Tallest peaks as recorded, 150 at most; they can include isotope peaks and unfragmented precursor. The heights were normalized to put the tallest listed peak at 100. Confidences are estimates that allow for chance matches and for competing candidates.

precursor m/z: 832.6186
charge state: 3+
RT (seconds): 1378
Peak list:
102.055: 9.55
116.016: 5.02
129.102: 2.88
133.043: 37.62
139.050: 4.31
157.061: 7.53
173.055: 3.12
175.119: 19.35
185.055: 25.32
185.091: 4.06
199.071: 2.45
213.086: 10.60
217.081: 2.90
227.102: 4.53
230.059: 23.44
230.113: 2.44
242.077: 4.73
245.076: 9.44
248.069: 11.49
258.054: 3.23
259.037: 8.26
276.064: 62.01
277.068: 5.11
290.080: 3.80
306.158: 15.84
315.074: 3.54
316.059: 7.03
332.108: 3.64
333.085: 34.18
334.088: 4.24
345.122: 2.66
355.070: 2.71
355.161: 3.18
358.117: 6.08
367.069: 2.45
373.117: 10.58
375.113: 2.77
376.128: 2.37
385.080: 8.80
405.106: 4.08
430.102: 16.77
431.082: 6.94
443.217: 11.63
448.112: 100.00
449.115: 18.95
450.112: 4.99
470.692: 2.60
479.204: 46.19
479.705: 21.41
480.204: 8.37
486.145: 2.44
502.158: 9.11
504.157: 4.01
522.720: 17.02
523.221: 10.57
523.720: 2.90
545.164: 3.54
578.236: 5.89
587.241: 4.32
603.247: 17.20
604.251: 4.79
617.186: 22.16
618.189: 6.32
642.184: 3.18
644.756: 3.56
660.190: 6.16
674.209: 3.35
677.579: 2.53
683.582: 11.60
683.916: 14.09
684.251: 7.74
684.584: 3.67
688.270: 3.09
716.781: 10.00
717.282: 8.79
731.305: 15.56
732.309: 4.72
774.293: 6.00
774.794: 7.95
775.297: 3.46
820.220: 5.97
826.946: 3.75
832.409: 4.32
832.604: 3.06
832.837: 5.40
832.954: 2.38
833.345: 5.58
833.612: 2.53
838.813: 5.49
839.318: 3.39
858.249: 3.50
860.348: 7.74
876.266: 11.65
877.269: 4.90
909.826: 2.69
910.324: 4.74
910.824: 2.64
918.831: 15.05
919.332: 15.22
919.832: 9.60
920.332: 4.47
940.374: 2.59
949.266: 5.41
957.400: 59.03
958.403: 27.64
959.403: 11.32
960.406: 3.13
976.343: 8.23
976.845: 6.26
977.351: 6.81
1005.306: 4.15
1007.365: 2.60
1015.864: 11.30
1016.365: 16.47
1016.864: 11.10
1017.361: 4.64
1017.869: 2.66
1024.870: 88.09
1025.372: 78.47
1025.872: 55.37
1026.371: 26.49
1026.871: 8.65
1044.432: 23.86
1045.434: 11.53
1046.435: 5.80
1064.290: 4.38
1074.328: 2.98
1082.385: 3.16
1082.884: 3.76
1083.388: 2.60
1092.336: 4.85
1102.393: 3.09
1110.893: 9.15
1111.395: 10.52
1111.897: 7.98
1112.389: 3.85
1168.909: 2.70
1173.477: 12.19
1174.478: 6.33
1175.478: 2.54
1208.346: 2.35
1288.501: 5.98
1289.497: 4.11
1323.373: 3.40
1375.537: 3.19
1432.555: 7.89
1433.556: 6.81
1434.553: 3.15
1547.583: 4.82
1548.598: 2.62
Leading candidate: C(+57.02)DGDPDC(+57.02)EDGSDESPEQC(+57.02)HMR
Assignment confidence: 0.99
Modifications: carbamidomethylation on C1, carbamidomethylation on C7 and carbamidomethylation on C18 | Monoisotopic mass: 2494.8366 Da | Mass error: -1.1 ppm | Intensity explained: 84% | Backbone bonds with an ion: 19 of 20 | Protein: Very low-density lipoprotein receptor (VLDLR, P98155) | Location: 91-111 | Protein's organism: Homo sapiens
Annotation: 102.055 -> immonium E, 133.043 -> a_1, 173.055 -> internal DG, 175.119 -> y_1, 185.091 -> internal SP, 199.071 -> internal ES-H2O, 213.086 -> internal DP, 217.081 -> internal ES, 227.102 -> internal PE, 245.076 -> internal ED, 248.069 -> a_2, 258.054 -> b_2-H2O, 276.064 -> b_2, 277.068 -> b_2+i, 290.080 -> internal C(+57.02)E, 306.158 -> y_2, 315.074 -> b_3-H2O, 332.108 -> internal SDE, 333.085 -> b_3, 334.088 -> b_3+i, 355.161 -> internal PEQ, 373.117 -> internal PDC(+57.02), 375.113 -> internal DGSD, 405.106 -> internal DC(+57.02)E, 430.102 -> b_4-H2O, 443.217 -> y_3, 448.112 -> b_4, 449.115 -> b_4+i, 470.692 -> y_7-NH3(2+), 479.204 -> y_7(2+), 479.705 -> y_7(2+)+i, 480.204 -> y_7(2+)+2i, 502.158 -> internal PDC(+57.02)E, 522.720 -> y_8(2+), 523.221 -> y_8(2+)+i, 523.720 -> y_8(2+)+2i, 545.164 -> b_5, 578.236 -> y_9-H2O(2+), 587.241 -> y_9(2+), 603.247 -> y_4, 604.251 -> y_4+i, 617.186 -> internal PDC(+57.02)ED, 618.189 -> internal PDC(+57.02)ED+i, 642.184 -> b_6-H2O, 644.756 -> y_10(2+), 660.190 -> b_6, 674.209 -> internal PDC(+57.02)EDG, 688.270 -> y_11(2+), 716.781 -> y_12(2+), 717.282 -> y_12(2+)+i, 731.305 -> y_5, 732.309 -> y_5+i, 774.293 -> y_13(2+), 774.794 -> y_13(2+)+i, 775.297 -> y_13(2+)+2i, 820.220 -> b_7, 826.946 -> precursor-NH3(3+), 838.813 -> y_14(2+), 839.318 -> y_14(2+)+i, 860.348 -> y_6, 909.826 -> y_15-H2O(2+), 910.324 -> y_15-NH3(2+), 910.824 -> y_15-NH3(2+)+i, 918.831 -> y_15(2+), 919.332 -> y_15(2+)+i, 919.832 -> y_15(2+)+2i, 920.332 -> y_15(2+)+3i, 940.374 -> y_7-NH3, 949.266 -> b_8, 957.400 -> y_7, 958.403 -> y_7+i, 959.403 -> y_7+2i, 960.406 -> y_7+3i, 976.343 -> y_16(2+), 976.845 -> y_16(2+)+i, 977.351 -> y_16(2+)+2i, 1015.864 -> y_17-H2O(2+), 1016.365 -> y_17-NH3(2+), 1016.864 -> y_17-NH3(2+)+i, 1017.361 -> y_17-NH3(2+)+2i, 1017.869 -> y_17-NH3(2+)+3i, 1024.870 -> y_17(2+), 1025.372 -> y_17(2+)+i, 1025.872 -> y_17(2+)+2i, 1026.371 -> y_17(2+)+3i, 1044.432 -> y_8, 1045.434 -> y_8+i, 1046.435 -> y_8+2i, 1064.290 -> b_9, 1082.385 -> y_18(2+), 1082.884 -> y_18(2+)+i, 1083.388 -> y_18(2+)+2i, 1110.893 -> y_19(2+), 1111.395 -> y_19(2+)+i, 1111.897 -> y_19(2+)+2i, 1112.389 -> y_19(2+)+3i, 1173.477 -> y_9, 1174.478 -> y_9+i, 1175.478 -> y_9+2i, 1208.346 -> b_11, 1288.501 -> y_10, 1289.497 -> y_10+i, 1323.373 -> b_12, 1375.537 -> y_11, 1432.555 -> y_12, 1433.556 -> y_12+i, 1434.553 -> y_12+2i, 1547.583 -> y_13, 1548.598 -> y_13+i

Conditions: Organism(s): Homo sapiens. Recorded for this sample: method: strong cation exchange fractionation; extract: strong cation exchange peptide fraction; fraction: SCX fraction 3. Protein digestion was performed with trypsin. Fragmented by HCD.